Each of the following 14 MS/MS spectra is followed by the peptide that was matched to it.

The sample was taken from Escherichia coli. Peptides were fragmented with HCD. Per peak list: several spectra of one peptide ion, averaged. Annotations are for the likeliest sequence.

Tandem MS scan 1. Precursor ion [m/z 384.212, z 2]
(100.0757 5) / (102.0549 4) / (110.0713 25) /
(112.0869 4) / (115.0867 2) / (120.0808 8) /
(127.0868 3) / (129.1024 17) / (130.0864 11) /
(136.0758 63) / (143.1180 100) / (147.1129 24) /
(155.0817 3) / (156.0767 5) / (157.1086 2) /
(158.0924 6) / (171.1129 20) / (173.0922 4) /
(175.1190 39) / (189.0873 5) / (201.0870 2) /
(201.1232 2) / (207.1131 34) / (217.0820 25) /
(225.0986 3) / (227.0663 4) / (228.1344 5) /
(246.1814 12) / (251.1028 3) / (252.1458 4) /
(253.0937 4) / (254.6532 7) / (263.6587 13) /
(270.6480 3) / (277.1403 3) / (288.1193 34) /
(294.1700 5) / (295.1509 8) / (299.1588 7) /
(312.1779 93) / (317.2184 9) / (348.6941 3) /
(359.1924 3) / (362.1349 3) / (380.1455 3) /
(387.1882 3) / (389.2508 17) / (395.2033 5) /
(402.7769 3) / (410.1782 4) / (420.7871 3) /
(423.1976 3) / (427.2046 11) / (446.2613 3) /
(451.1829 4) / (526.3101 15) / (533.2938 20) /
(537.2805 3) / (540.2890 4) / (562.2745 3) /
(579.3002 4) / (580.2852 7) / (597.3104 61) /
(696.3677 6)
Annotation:
110.0713: imm(H)
112.0869: imm(R-NH3)
143.1180: a2
157.1086: y1-H2O
158.0924: y1-NH3
171.1129: b2
175.1190: y1
225.0986: internal-DH-CO
228.1344: b3
253.0937: internal-DH
270.6480: y4++
294.1700: y2-H2O
295.1509: y2-NH3
299.1588: y5++
312.1779: y2
348.6941: y6++
410.1782: y3-NH3
423.1976: internal-GLDH
427.2046: y3
540.2890: y4
579.3002: y5-H2O
580.2852: y5-NH3
597.3104: y5
Interpretation: AVGLDHR
Estimated confidence: 99%

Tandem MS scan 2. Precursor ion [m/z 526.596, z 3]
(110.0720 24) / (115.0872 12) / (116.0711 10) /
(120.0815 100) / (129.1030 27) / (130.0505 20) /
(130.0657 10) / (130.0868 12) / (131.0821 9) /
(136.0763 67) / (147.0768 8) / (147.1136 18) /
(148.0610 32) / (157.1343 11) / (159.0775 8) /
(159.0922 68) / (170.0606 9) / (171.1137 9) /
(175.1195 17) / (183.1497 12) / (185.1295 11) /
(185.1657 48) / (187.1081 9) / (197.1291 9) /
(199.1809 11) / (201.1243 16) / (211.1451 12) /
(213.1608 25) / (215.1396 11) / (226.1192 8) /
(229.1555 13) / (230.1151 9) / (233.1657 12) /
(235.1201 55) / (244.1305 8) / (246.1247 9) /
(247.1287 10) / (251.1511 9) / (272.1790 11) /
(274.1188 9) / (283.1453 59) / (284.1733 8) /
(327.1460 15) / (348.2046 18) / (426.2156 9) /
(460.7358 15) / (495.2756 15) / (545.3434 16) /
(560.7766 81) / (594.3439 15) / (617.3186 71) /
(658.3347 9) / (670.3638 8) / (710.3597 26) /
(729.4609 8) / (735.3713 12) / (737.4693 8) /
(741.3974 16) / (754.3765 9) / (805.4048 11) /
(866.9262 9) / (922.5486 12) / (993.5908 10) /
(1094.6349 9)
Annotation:
131.0821: a2
159.0775: b2
159.0922: imm(W)
175.1195: y1
327.1460: b3-H2O
460.7358: y7++
560.7766: y9++
617.3186: y10++
710.3597: y11++
Interpretation: ASWLAEVEEMRTR
Estimated confidence: 90%

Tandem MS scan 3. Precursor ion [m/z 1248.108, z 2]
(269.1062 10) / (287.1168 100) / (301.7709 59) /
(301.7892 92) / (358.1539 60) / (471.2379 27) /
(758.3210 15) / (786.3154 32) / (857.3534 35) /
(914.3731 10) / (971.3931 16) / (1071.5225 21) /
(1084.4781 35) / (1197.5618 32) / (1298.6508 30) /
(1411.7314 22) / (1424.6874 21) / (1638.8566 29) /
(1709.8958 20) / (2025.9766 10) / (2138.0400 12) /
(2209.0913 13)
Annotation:
269.1062: y2-H2O
287.1168: y2
358.1539: y3
471.2379: y4
758.3210: a7
786.3154: b7
857.3534: b8
914.3731: b9
971.3931: b10
1071.5225: y10
1084.4781: b11
1197.5618: b12
1298.6508: y13
1411.7314: y14
1424.6874: b15
1638.8566: y17
1709.8958: y18
2138.0400: b22
2209.0913: b23
Interpretation: DGFQSNHAGGILGGISSGQQIIAHM
Estimated confidence: 90%

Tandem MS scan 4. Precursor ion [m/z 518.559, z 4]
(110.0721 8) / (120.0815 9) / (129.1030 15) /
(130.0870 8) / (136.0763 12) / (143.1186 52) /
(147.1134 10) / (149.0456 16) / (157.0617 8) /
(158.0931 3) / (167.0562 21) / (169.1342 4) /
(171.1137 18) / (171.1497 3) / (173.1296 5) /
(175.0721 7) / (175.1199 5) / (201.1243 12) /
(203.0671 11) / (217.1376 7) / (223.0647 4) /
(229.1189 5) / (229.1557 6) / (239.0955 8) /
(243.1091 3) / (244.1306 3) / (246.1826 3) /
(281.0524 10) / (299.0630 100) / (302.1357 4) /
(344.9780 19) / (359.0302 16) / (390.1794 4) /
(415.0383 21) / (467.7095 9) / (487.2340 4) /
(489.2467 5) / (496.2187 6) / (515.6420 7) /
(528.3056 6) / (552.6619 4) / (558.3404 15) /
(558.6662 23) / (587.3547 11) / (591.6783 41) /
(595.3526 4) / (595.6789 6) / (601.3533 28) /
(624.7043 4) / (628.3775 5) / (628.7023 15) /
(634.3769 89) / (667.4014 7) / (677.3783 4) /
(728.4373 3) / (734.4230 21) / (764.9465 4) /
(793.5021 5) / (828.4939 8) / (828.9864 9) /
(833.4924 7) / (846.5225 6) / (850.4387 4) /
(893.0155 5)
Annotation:
129.1030: y1-H2O
130.0870: y1-NH3
136.0763: imm(Y)
143.1186: a2
147.1134: y1
171.1137: b2
558.3404: y14+++
558.6662: y14+++ 13C
601.3533: y15+++
634.3769: y16+++
667.4014: y17+++
728.4373: y12-NH3++
828.4939: y14-NH3++
828.9864: y14-NH3++ 13C
846.5225: y7
893.0155: y15-NH3++
Interpretation: AVVESIQRVSRPGLRIYK
Estimated confidence: 90%

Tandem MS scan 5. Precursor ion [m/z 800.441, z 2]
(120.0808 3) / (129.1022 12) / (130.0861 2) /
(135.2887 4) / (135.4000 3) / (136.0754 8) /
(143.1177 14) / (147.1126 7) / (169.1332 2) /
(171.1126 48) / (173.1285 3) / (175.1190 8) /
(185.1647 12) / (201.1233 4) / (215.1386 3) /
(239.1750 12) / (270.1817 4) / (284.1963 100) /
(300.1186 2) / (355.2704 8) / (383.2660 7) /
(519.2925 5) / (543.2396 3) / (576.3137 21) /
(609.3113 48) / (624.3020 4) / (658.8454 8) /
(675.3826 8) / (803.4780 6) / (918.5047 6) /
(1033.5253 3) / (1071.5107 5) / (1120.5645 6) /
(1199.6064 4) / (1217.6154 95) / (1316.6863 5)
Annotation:
120.0808: imm(F)
129.1022: y1-H2O
130.0861: y1-NH3
143.1177: a2
147.1126: y1
171.1126: b2
201.1233: y2-NH3
284.1963: b3
300.1186: internal-PSD
355.2704: a4
383.2660: b4
519.2925: y5
543.2396: internal-PSDDK
576.3137: y6
609.3113: y12++
658.8454: y13++
675.3826: y7
803.4780: y8
918.5047: y9
1033.5253: y10
1120.5645: y11
1199.6064: y12-H2O
1217.6154: y12
1316.6863: y13
Interpretation: AVLVPSDDKVGPFGAK
Estimated confidence: 99%

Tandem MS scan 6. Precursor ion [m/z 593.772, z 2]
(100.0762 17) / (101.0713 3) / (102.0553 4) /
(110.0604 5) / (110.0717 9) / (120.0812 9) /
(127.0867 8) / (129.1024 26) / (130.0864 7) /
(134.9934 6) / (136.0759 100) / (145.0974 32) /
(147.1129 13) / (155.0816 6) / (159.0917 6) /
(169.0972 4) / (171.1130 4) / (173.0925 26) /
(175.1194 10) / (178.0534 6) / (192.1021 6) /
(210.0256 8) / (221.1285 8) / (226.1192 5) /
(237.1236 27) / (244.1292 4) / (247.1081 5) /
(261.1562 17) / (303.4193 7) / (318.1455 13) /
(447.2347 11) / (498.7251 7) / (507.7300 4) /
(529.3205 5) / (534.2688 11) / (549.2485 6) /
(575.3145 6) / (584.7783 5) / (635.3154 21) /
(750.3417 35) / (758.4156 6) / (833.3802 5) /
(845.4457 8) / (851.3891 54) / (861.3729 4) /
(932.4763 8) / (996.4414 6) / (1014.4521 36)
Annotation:
129.1024: y1-H2O
130.0864: y1-NH3
136.0759: imm(Y)
145.0974: a2
147.1129: y1
155.0816: b2-H2O
159.0917: imm(W)
173.0925: b2
244.1292: y2-NH3
261.1562: y2
318.1455: b3-H2O
447.2347: y3
498.7251: y8-H2O++
507.7300: y8++
534.2688: y4
549.2485: y9-H2O++
635.3154: y5
750.3417: y6
833.3802: y7-H2O
851.3891: y7
996.4414: y8-H2O
1014.4521: y8
Interpretation: ATYTDTSWNK
Estimated confidence: 99%

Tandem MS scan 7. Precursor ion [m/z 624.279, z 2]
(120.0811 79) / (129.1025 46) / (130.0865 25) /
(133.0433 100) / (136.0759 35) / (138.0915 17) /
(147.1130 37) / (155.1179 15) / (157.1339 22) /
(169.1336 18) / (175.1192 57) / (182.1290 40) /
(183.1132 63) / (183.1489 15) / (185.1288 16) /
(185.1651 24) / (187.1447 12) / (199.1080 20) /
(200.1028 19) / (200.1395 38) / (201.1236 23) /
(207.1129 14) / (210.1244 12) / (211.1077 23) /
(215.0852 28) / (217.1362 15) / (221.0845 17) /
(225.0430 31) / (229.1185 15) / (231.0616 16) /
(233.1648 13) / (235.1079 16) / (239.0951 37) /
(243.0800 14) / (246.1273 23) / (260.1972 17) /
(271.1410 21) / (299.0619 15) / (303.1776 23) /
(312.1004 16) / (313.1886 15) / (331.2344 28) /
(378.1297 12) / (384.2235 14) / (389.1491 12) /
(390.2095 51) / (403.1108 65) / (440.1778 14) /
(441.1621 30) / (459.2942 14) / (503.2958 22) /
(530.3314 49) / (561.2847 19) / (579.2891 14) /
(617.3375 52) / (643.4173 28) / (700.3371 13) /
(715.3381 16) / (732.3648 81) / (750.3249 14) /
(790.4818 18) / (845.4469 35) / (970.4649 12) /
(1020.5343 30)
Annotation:
133.0433: imm(C(cam))
175.1192: y1
215.0852: a2
243.0800: b2
303.1776: y3
389.1491: internal-C(cam)LD
390.2095: y4
403.1108: b3
503.2958: y5
617.3375: y6
715.3381: y7-NH3
732.3648: y7
845.4469: y8
Interpretation: C(pyrocam)VC(cam)LDNLSGAR
Estimated confidence: 99%

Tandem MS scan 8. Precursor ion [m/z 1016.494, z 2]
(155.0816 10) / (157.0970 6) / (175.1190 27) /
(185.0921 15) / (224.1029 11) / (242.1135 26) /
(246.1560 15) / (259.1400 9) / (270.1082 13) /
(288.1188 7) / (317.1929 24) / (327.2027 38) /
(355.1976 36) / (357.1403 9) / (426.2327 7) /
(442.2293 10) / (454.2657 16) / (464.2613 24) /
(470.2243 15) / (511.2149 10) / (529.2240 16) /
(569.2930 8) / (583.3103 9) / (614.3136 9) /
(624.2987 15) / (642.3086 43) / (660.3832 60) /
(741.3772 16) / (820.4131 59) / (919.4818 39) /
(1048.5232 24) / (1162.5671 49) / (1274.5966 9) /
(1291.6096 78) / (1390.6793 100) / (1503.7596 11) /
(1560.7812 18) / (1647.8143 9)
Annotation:
155.0816: b2-H2O
157.0970: internal-PS-CO
175.1190: y1
185.0921: internal-PS
224.1029: internal-PSG-H2O
242.1135: internal-PSG
246.1560: y2
270.1082: b3-H2O
288.1188: b3
317.1929: y3
355.1976: internal-PSGI
357.1403: internal-DPSG
454.2657: internal-PSGIV
464.2613: y4
511.2149: b6-H2O
529.2240: b6
583.3103: internal-PSGIVE
614.3136: a7
624.2987: b7-H2O
642.3086: b7
660.3832: y6
741.3772: b8
820.4131: y7
919.4818: y8
1048.5232: y9
1162.5671: y10
1291.6096: y11
1390.6793: y12
1503.7596: y13
1560.7812: y14
1647.8143: y15
Interpretation: ATDPSGIVENEVC(cam)PVFAAR
Estimated confidence: 99%

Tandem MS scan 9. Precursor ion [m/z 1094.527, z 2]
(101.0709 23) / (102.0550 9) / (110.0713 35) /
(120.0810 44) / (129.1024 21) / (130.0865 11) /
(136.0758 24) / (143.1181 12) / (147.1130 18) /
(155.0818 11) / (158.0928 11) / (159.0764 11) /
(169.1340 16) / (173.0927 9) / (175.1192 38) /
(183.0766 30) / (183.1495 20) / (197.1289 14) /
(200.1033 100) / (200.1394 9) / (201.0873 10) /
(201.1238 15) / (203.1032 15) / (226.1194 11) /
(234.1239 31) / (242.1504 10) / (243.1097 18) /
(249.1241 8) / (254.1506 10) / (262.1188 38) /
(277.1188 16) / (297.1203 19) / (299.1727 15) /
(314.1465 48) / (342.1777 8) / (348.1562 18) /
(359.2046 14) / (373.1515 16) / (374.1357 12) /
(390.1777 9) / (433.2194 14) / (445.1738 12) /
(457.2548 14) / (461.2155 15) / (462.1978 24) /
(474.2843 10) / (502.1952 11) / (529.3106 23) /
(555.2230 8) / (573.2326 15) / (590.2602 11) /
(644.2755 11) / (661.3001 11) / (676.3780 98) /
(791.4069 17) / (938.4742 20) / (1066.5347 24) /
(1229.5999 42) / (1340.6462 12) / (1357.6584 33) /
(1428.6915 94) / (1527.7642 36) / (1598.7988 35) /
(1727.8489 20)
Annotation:
101.0709: imm(Q)
102.0550: imm(E)
120.0810: imm(F)
136.0758: imm(Y)
173.0927: internal-EA-CO
183.0766: b2-NH3
200.1033: b2
201.0873: internal-EA
203.1032: y2
234.1239: internal-NF-CO
242.1504: internal-AVA
243.1097: internal-QN
249.1241: internal-FE-CO
262.1188: internal-NF
277.1188: internal-FE
297.1203: b3-NH3
299.1727: internal-VAQ
314.1465: b3
342.1777: y3-NH3
348.1562: internal-FEA
359.2046: y3
390.1777: internal-QNF
433.2194: a4
461.2155: b4
462.1978: internal-NFEA
474.2843: internal-FGLR
529.3106: y5
573.2326: b5-NH3
590.2602: b5
644.2755: b6-NH3
661.3001: b6
676.3780: y6
791.4069: y7
938.4742: y8
1066.5347: y9
1229.5999: y10
1357.6584: y11
1428.6915: y12
1527.7642: y13
1598.7988: y14
1727.8489: y15
Interpretation: AQNFEAVAQYQFDFGLRPS
Estimated confidence: 99%

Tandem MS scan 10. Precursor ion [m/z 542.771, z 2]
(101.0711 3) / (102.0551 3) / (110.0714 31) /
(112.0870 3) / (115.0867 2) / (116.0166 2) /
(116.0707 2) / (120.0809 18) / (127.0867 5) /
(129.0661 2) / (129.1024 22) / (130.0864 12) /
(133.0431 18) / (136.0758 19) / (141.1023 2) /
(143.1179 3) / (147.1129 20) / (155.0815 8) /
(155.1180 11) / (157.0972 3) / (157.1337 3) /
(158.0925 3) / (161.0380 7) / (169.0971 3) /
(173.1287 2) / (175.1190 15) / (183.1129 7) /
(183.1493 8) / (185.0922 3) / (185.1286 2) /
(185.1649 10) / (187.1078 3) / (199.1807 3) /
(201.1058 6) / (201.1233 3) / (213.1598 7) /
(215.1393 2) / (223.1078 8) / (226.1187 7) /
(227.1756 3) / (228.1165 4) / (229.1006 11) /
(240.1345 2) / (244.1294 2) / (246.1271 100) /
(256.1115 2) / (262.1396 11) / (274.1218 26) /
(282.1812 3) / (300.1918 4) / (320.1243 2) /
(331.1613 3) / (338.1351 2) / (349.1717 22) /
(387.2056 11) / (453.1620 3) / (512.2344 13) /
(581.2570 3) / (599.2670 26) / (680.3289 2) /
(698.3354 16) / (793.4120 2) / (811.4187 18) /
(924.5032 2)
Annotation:
129.1024: y1-H2O
130.0864: y1-NH3
133.0431: a1
136.0758: imm(Y)
147.1129: y1
169.0971: internal-VS-H2O
185.1649: internal-LV-CO
187.1078: internal-VS
199.1807: internal-LL-CO
213.1598: internal-LV
227.1756: internal-LL
244.1294: y2-H2O
246.1271: a2
256.1115: b2-H2O
262.1396: y2
274.1218: b2
282.1812: internal-LVS-H2O
300.1918: internal-LVS
320.1243: internal-SYS-H2O
331.1613: y3-H2O
338.1351: internal-SYS
349.1717: y3
387.2056: b3
453.1620: internal-SYSD
512.2344: y4
581.2570: y5-H2O
599.2670: y5
680.3289: y6-H2O
698.3354: y6
793.4120: y7-H2O
811.4187: y7
924.5032: y8
Interpretation: C(cam)LLVSYSDK
Estimated confidence: 99%

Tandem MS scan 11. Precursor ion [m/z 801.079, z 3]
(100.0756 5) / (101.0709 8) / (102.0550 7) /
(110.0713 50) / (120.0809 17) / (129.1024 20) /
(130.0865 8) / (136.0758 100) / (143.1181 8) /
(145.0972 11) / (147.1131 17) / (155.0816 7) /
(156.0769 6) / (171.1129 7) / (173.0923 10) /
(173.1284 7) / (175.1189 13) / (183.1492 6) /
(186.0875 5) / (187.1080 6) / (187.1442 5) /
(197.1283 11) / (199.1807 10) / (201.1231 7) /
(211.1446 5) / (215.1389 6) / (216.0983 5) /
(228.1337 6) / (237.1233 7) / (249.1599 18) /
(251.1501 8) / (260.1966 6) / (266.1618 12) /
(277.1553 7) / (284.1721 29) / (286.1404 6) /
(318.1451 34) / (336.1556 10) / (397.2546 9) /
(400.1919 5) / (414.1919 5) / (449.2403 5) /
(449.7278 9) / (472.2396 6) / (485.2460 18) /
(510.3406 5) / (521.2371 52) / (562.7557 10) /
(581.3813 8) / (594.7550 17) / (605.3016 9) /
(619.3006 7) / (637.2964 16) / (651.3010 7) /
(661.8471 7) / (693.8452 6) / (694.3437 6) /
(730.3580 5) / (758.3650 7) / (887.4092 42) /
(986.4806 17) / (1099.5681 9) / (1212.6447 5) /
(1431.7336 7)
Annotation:
102.0550: imm(E)
110.0713: imm(H)
129.1024: y1-H2O
130.0865: y1-NH3
136.0758: imm(Y)
145.0972: a2
147.1131: y1
155.0816: b2-H2O
173.0923: b2
266.1618: y2-H2O
284.1721: y2
286.1404: internal-IGD
318.1451: b3-H2O
336.1556: b3
397.2546: y3
449.2403: b4
510.3406: y4
581.3813: y5
1431.7336: y12
Interpretation: ATYLIGDVHGC(cam)YDELIALLHK
Estimated confidence: 90%

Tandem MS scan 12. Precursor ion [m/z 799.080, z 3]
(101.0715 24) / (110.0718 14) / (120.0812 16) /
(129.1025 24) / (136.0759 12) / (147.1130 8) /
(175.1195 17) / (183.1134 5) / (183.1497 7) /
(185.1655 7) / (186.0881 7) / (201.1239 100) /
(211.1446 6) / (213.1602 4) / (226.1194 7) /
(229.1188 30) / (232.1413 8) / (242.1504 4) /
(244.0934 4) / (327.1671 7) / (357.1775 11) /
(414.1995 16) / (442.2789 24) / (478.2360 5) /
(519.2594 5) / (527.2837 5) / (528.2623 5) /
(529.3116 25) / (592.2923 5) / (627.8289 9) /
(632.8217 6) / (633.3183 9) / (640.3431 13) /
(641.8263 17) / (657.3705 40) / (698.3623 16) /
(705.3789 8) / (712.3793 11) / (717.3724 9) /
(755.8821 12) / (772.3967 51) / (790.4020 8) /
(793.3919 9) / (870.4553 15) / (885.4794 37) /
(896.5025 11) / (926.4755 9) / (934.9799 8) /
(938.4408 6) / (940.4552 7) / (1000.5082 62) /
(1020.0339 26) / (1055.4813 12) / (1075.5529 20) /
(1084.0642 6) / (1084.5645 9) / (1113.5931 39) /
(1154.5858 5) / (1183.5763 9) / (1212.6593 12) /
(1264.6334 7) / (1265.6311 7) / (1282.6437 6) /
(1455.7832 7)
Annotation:
101.0715: imm(Q)
110.0718: imm(H)
120.0812: imm(F)
175.1195: y1
183.1497: internal-PI-CO
185.1655: internal-VI-CO
186.0881: internal-QG
201.1239: a2
211.1446: internal-PI
213.1602: internal-VI
229.1188: b2
232.1413: y2
242.1504: internal-IQ
244.0934: internal-DQ
357.1775: b3
414.1995: b4
442.2789: y4
527.2837: b5
528.2623: internal-HFDK
529.3116: y5
592.2923: b10++
632.8217: b11-H2O++
633.3183: b11-NH3++
640.3431: y6-NH3
641.8263: b11++
657.3705: y6
698.3623: b12++
755.8821: b13++
772.3967: y7
793.3919: b7
870.4553: y15++
885.4794: y8
926.4755: y16-NH3++
934.9799: y16++
940.4552: b8
1000.5082: y9
1020.0339: y18++
1055.4813: b9
1075.5529: y19-NH3++
1084.0642: y19++
1084.5645: y19++ 13C
1113.5931: y10
1183.5763: b10
1212.6593: y11
1264.6334: b11-H2O
1265.6311: b11-H2O 13C
1282.6437: b11
1455.7832: y13
Interpretation: DIQGLEHFDKVIDIDQSPIGR
Estimated confidence: 99%

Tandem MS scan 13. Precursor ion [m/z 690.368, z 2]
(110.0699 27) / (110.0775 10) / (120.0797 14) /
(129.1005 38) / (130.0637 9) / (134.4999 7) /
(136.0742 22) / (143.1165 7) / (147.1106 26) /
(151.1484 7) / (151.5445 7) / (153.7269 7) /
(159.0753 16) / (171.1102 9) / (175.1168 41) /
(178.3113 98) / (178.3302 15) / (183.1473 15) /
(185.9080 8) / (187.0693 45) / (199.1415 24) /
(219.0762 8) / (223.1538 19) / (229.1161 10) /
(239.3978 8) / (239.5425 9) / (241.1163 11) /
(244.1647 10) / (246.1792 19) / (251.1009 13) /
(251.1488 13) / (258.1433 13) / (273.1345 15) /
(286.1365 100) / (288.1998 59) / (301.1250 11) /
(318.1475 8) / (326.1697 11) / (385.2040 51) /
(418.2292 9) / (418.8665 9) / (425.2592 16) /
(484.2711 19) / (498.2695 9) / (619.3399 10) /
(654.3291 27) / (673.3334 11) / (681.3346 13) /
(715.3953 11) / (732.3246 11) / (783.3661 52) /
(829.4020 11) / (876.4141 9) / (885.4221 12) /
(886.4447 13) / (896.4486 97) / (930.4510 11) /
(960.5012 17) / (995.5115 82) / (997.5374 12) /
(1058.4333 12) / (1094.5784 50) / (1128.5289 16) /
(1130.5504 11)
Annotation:
110.0699: imm(H)
143.1165: internal-AV-CO
159.0753: a2
171.1102: internal-AV
175.1168: y1
187.0693: b2
199.1415: internal-VV
223.1538: internal-LH-CO
229.1161: internal-DL
251.1488: internal-LH
258.1433: a3
286.1365: b3
385.2040: b4
425.2592: y3
484.2711: b5
654.3291: y5
783.3661: y6
896.4486: y7
995.5115: y8
1094.5784: y9
Interpretation: DAVVVLENDLHR
Estimated confidence: 99%

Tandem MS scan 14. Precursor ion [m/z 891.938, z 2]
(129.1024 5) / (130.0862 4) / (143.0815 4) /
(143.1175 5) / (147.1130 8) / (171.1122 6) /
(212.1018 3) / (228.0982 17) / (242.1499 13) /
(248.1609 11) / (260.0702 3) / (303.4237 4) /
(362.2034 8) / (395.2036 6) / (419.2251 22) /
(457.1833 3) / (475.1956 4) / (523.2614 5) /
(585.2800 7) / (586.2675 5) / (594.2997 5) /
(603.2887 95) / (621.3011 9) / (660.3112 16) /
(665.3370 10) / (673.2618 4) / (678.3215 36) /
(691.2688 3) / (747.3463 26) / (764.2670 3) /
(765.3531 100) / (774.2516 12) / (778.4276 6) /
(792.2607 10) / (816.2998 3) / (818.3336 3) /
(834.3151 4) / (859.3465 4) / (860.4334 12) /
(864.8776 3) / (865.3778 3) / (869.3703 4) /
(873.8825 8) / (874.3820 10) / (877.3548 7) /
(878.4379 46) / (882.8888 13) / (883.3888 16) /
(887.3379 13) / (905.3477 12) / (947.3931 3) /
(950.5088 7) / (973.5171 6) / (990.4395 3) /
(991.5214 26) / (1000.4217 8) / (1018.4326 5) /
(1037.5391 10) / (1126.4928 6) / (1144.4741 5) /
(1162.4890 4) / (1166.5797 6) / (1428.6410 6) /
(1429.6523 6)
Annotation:
143.1175: a2
171.1122: b2
242.1499: b3
395.2036: y3
523.2614: y4
594.2997: y5
665.3370: y6
778.4276: y7
950.5088: y9
1037.5391: y10
1166.5797: y11
1428.6410: y13
1429.6523: y13 13C
Interpretation: AVAIDM(ox)ESATIAAQGYR
Estimated confidence: 90%